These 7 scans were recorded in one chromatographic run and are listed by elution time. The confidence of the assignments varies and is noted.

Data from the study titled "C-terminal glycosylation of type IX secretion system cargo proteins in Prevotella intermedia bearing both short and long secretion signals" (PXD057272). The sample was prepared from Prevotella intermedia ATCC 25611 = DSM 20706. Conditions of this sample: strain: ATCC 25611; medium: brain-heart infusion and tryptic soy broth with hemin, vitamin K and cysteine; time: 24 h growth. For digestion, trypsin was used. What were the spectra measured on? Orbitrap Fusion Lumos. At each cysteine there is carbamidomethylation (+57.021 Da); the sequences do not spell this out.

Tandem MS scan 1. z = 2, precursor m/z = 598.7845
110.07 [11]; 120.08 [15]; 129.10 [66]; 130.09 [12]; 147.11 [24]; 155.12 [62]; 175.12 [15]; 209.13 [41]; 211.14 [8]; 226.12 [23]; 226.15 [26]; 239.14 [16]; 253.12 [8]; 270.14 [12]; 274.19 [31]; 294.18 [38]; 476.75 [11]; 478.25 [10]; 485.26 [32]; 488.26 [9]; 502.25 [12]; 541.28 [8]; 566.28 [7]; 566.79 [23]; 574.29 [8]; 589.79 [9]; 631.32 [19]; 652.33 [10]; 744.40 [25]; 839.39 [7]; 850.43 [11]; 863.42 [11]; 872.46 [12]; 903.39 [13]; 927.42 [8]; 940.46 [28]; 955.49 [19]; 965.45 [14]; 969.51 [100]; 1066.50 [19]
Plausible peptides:
  (+26)-DKM(ox)QTAADFK (0.35)
Peak labels:
110.07 [11] [unknown]; 120.08 [15] [immonium F]; 129.10 [66] [y1-H2O]; 130.09 [12] [y1-NH3]; 147.11 [24] [y1]; 155.12 [62] [unknown]; 175.12 [15] [unknown]; 209.13 [41] [unknown]; 211.14 [8] [unknown]; 226.12 [23] [unknown]; 226.15 [26] [unknown]; 239.14 [16] [unknown]; 253.12 [8] [b2-NH3]; 270.14 [12] [b2]; 274.19 [31] [unknown]; 294.18 [38] [y2]; 476.75 [11] [unknown]; 478.25 [10] [unknown]; 485.26 [32] [unknown]; 488.26 [9] [unknown]; 502.25 [12] [unknown]; 541.28 [8] [unknown]; 566.28 [7] [unknown]; 566.79 [23] [precursor-CH4SO(2+)]; 574.29 [8] [unknown]; 589.79 [9] [unknown]; 631.32 [19] [unknown]; 652.33 [10] [y6]; 744.40 [25] [unknown]; 839.39 [7] [b8-CH4SO]; 850.43 [11] [unknown]; 863.42 [11] [y8-CH4SO]; 872.46 [12] [unknown]; 903.39 [13] [b8]; 927.42 [8] [y8]; 940.46 [28] [unknown]; 955.49 [19] [unknown]; 965.45 [14] [unknown]; 969.51 [100] [unknown]; 1066.50 [19] [unknown]

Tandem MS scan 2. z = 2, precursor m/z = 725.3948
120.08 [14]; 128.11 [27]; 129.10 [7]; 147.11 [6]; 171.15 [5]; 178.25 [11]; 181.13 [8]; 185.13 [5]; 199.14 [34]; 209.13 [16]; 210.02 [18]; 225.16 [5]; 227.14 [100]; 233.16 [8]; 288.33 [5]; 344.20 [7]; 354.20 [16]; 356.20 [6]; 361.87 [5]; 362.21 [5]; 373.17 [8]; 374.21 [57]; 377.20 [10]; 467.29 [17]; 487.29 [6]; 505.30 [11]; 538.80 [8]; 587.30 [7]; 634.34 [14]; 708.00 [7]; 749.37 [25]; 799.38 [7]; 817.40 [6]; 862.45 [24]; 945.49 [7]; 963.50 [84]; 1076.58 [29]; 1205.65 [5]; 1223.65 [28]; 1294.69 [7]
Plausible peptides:
  (ac)-LAFITIDEKTEK (0.80)
Peak labels:
120.08 [14] [immonium F]; 128.11 [27] [a1]; 129.10 [7] [y1-H2O]; 147.11 [6] [y1]; 171.15 [5] [unknown]; 178.25 [11] [unknown]; 181.13 [8] [unknown]; 185.13 [5] [unknown]; 199.14 [34] [a2]; 209.13 [16] [b2-H2O]; 210.02 [18] [unknown]; 225.16 [5] [unknown]; 227.14 [100] [b2]; 233.16 [8] [unknown]; 288.33 [5] [unknown]; 344.20 [7] [int. FIT-H2O]; 354.20 [16] [unknown]; 356.20 [6] [b3-H2O]; 361.87 [5] [unknown]; 362.21 [5] [int. FIT]; 373.17 [8] [int. DEK]; 374.21 [57] [b3]; 377.20 [10] [y3]; 467.29 [17] [unknown]; 487.29 [6] [b4]; 505.30 [11] [y4]; 538.80 [8] [y9(2+)]; 587.30 [7] [unknown]; 634.34 [14] [y5]; 708.00 [7] [unknown]; 749.37 [25] [y6]; 799.38 [7] [unknown]; 817.40 [6] [unknown]; 862.45 [24] [y7]; 945.49 [7] [b8]; 963.50 [84] [y8]; 1076.58 [29] [y9]; 1205.65 [5] [y10-H2O]; 1223.65 [28] [y10]; 1294.69 [7] [y11]

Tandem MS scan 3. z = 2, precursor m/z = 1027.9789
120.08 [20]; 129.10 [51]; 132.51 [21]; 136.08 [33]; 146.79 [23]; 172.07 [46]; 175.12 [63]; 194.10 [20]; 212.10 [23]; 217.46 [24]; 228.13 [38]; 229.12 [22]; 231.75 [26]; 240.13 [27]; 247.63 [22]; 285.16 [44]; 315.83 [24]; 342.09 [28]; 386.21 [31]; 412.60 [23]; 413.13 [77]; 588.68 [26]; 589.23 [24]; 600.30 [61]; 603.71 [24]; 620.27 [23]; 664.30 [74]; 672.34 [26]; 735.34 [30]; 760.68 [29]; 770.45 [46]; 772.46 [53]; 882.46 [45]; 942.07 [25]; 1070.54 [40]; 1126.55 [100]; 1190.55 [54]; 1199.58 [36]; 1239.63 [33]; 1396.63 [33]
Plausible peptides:
  GNLQVM(ox)VGNLYDAPGM(ox)ESK (0.25)
  GNLQVM(ox)VGNLYDAP(ox)GMESK (0.10)
The fragments leave the site open.
Peak labels for the leading candidate:
120.08 [20] [unknown]; 129.10 [51] [y1-H2O]; 132.51 [21] [unknown]; 136.08 [33] [immonium Y]; 146.79 [23] [unknown]; 172.07 [46] [b2]; 175.12 [63] [unknown]; 194.10 [20] [unknown]; 212.10 [23] [unknown]; 217.46 [24] [unknown]; 228.13 [38] [unknown]; 229.12 [22] [unknown]; 231.75 [26] [unknown]; 240.13 [27] [unknown]; 247.63 [22] [unknown]; 285.16 [44] [b3]; 315.83 [24] [unknown]; 342.09 [28] [unknown]; 386.21 [31] [unknown]; 412.60 [23] [unknown]; 413.13 [77] [unknown]; 588.68 [26] [unknown]; 589.23 [24] [unknown]; 600.30 [61] [y6-CH4SO]; 603.71 [24] [unknown]; 620.27 [23] [unknown]; 664.30 [74] [y6]; 672.34 [26] [unknown]; 735.34 [30] [y7]; 760.68 [29] [unknown]; 770.45 [46] [unknown]; 772.46 [53] [unknown]; 882.46 [45] [unknown]; 942.07 [25] [unknown]; 1070.54 [40] [unknown]; 1126.55 [100] [unknown]; 1190.55 [54] [unknown]; 1199.58 [36] [unknown]; 1239.63 [33] [unknown]; 1396.63 [33] [y13]

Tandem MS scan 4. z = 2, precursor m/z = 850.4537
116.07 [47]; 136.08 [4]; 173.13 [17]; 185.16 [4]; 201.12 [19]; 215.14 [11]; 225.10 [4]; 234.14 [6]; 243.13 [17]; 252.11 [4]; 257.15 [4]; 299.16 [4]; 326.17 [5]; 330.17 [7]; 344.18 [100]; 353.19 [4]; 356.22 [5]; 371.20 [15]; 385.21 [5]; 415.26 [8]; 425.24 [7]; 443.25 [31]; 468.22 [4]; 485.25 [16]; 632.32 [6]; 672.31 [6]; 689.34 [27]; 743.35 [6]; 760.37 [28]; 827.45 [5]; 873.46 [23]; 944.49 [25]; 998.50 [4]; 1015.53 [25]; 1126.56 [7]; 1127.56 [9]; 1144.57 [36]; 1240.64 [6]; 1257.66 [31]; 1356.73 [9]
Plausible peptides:
  SLE(me)VIEAALAGFNHSK (0.90)
Peak labels:
116.07 [47] [unknown]; 136.08 [4] [unknown]; 173.13 [17] [a2]; 185.16 [4] [unknown]; 201.12 [19] [b2]; 215.14 [11] [int. E(me)V-CO]; 225.10 [4] [int. HS]; 234.14 [6] [y2]; 243.13 [17] [int. E(me)V]; 252.11 [4] [int. NH]; 257.15 [4] [int. LE(me)]; 299.16 [4] [unknown]; 326.17 [5] [b3-H2O]; 330.17 [7] [unknown]; 344.18 [100] [b3]; 353.19 [4] [y3-H2O]; 356.22 [5] [int. LE(me)V]; 371.20 [15] [y3]; 385.21 [5] [int. IEAA]; 415.26 [8] [a4]; 425.24 [7] [b4-H2O]; 443.25 [31] [b4]; 468.22 [4] [y4-NH3]; 485.25 [16] [y4]; 632.32 [6] [y5]; 672.31 [6] [y6-NH3]; 689.34 [27] [y6]; 743.35 [6] [y7-NH3]; 760.37 [28] [y7]; 827.45 [5] [b8]; 873.46 [23] [y8]; 944.49 [25] [y9]; 998.50 [4] [y10-NH3]; 1015.53 [25] [y10]; 1126.56 [7] [y11-H2O]; 1127.56 [9] [y11-H2O iso1]; 1144.57 [36] [y11]; 1240.64 [6] [y12-NH3]; 1257.66 [31] [y12]; 1356.73 [9] [y13]

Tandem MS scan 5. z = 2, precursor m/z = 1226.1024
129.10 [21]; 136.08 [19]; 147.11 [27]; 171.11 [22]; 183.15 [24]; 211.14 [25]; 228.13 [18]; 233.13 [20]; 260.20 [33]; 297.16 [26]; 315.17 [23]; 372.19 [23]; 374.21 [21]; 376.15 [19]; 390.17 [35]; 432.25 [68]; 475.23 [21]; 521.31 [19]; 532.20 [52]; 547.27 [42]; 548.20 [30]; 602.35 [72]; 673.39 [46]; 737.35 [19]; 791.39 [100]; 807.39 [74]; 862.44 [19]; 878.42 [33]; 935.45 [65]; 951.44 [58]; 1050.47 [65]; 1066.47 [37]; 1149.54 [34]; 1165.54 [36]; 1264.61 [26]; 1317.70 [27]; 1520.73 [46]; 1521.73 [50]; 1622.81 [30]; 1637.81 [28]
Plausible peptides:
  GIGSINAGGSPLYVVDGSP(ox)FDGDIK (0.30)
  GIGSINAGGSP(ox)LYVVDGSPFDGDIK (0.05)
The fragments leave the site open.
Peak labels for the leading candidate:
129.10 [21] [y1-H2O]; 136.08 [19] [immonium Y]; 147.11 [27] [y1]; 171.11 [22] [b2]; 183.15 [24] [unknown]; 211.14 [25] [unknown]; 228.13 [18] [b3]; 233.13 [20] [unknown]; 260.20 [33] [y2]; 297.16 [26] [b4-H2O]; 315.17 [23] [b4]; 372.19 [23] [int. GSIN]; 374.21 [21] [int. PLY]; 376.15 [19] [int. P(ox)FD]; 390.17 [35] [unknown]; 432.25 [68] [y4]; 475.23 [21] [unknown]; 521.31 [19] [unknown]; 532.20 [52] [unknown]; 547.27 [42] [y5]; 548.20 [30] [int. P(ox)FDGD]; 602.35 [72] [unknown]; 673.39 [46] [unknown]; 737.35 [19] [unknown]; 791.39 [100] [unknown]; 807.39 [74] [y7]; 862.44 [19] [unknown]; 878.42 [33] [unknown]; 935.45 [65] [unknown]; 951.44 [58] [y9]; 1050.47 [65] [unknown]; 1066.47 [37] [y10]; 1149.54 [34] [unknown]; 1165.54 [36] [y11]; 1264.61 [26] [y12]; 1317.70 [27] [unknown]; 1520.73 [46] [unknown]; 1521.73 [50] [unknown]; 1622.81 [30] [unknown]; 1637.81 [28] [y15]

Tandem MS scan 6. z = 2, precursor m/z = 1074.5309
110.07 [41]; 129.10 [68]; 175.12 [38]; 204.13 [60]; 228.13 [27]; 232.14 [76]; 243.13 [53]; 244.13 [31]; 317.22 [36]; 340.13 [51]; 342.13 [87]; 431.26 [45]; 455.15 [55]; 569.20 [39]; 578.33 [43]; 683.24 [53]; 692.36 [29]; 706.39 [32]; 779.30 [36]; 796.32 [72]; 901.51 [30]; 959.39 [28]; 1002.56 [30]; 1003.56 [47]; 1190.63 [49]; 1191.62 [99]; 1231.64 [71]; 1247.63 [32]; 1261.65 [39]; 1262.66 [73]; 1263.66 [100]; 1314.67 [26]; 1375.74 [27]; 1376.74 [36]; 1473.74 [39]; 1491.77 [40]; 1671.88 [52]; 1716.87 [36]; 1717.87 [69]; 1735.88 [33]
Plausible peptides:
  DSHDNNLYAELGLQFNLGK (0.90)
Peak labels:
110.07 [41] [immonium H]; 129.10 [68] [y1-H2O]; 175.12 [38] [unknown]; 204.13 [60] [y2]; 228.13 [27] [unknown]; 232.14 [76] [unknown]; 243.13 [53] [unknown]; 244.13 [31] [unknown]; 317.22 [36] [y3]; 340.13 [51] [b3]; 342.13 [87] [unknown]; 431.26 [45] [y4]; 455.15 [55] [b4]; 569.20 [39] [b5]; 578.33 [43] [y5]; 683.24 [53] [b6]; 692.36 [29] [unknown]; 706.39 [32] [y6]; 779.30 [36] [b7-NH3]; 796.32 [72] [b7]; 901.51 [30] [unknown]; 959.39 [28] [b8]; 1002.56 [30] [unknown]; 1003.56 [47] [unknown]; 1190.63 [49] [unknown]; 1191.62 [99] [unknown]; 1231.64 [71] [unknown]; 1247.63 [32] [unknown]; 1261.65 [39] [unknown]; 1262.66 [73] [unknown]; 1263.66 [100] [unknown]; 1314.67 [26] [unknown]; 1375.74 [27] [unknown]; 1376.74 [36] [unknown]; 1473.74 [39] [unknown]; 1491.77 [40] [unknown]; 1671.88 [52] [unknown]; 1716.87 [36] [unknown]; 1717.87 [69] [unknown]; 1735.88 [33] [unknown]

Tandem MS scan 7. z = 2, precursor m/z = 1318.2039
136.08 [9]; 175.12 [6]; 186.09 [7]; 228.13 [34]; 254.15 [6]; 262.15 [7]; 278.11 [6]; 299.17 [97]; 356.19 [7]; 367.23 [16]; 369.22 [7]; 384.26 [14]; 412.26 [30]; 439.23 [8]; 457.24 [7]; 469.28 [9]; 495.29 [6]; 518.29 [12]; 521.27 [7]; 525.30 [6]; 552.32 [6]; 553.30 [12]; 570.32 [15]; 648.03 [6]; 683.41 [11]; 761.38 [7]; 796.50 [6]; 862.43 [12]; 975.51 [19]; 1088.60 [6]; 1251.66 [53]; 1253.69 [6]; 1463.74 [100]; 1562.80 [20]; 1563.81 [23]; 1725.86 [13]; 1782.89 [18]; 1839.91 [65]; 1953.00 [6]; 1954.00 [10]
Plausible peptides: unidentified